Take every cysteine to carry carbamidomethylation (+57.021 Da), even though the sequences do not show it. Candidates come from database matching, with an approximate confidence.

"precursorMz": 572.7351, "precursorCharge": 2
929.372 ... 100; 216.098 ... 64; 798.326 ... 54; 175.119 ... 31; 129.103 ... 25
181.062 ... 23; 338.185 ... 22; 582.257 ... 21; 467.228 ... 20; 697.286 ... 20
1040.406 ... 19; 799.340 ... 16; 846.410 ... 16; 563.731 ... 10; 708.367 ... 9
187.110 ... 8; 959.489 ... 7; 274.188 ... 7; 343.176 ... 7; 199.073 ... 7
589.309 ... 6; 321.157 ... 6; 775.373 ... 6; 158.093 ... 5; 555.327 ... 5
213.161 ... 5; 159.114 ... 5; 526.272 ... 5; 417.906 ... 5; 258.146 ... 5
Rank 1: SQMTDDEYR
Estimated confidence: confident, 99%
Calculated monoisotopic mass: 1143.4503 Da | Precursor error: +4.7 ppm | Intensity explained: 70% | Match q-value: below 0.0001 | Species: Brucella abortus | Precursor neutral mass: 1143.456 Da | Order taken from the database: S1-Q2
Interpreted peaks: 175.119 y1, 338.185 y2, 467.228 y3, 582.257 y4, 697.286 y5, 798.326 y6, 929.372 y7, 216.098 b2, 158.093 y1-NH3, 321.157 y2-NH3, 1040.406 y8-NH3, 199.073 b2-NH3, 563.731 p-H2O^2

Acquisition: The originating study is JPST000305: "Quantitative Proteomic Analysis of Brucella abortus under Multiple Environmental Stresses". organism=Brucella abortus. Recorded for this sample: strain: 104-M; material: cells. The enzyme used for digestion was trypsin. The experiment used Q Exactive as its mass spectrometer.